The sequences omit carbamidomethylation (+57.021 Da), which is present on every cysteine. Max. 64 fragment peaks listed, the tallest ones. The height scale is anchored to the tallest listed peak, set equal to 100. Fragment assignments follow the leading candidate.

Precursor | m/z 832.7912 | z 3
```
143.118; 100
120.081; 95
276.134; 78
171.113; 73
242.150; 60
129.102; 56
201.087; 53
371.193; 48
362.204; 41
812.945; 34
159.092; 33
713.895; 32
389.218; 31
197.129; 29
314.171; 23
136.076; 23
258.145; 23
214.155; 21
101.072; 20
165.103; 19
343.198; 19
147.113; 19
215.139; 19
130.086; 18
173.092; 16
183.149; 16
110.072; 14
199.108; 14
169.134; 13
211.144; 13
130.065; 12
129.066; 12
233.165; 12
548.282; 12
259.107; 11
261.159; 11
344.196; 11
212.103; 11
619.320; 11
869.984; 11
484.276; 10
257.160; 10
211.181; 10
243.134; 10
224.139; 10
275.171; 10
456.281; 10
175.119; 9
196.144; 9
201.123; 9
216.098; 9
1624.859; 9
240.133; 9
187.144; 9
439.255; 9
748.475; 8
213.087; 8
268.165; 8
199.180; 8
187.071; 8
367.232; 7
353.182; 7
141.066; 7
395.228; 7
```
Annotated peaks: immonium Q (101.072), immonium F (120.081), y1-H2O (129.102), y1-NH3 (130.086), a2 (143.118), y1 (147.113), immonium W (159.092), b2 (171.113), y3-NH3++ (173.092), internal LP-CO (183.149), internal PT (199.108), internal AE (201.087), internal LP (211.144), internal PN (212.103), a3 (214.155), internal EI-CO (215.139), internal SQ (216.098), b3-H2O (224.139), internal IF-CO (233.165), b3 (242.150), internal EI (243.134), y2-H2O (257.160), y2-NH3 (258.145), internal IF (261.159), y2 (275.171), internal FQ (276.134), internal IAE (314.171), a4 (343.198), y3-H2O (344.196), b4-H2O (353.182), y3 (362.204), b4 (371.193), internal IFQ (389.218), a5 (456.281), b5 (484.276), y4 (548.282), y5 (619.320), y12++ (713.895), y14++ (812.945)
First choice: GIAEIFQLPTPNIDRVLAWSQK
Chance of being right: 0.99
PTMs: none | Formula: C115H182N30O32 | Bonds covered: 11 of 21 | Order not shown by the fragments: G1-I2, F6-L8, P9-T10, P11-L17

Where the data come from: The origin of the sample is Macrostomum lignano. Digestion of the proteins employed trypsin. Instrument: Q Exactive, HCD.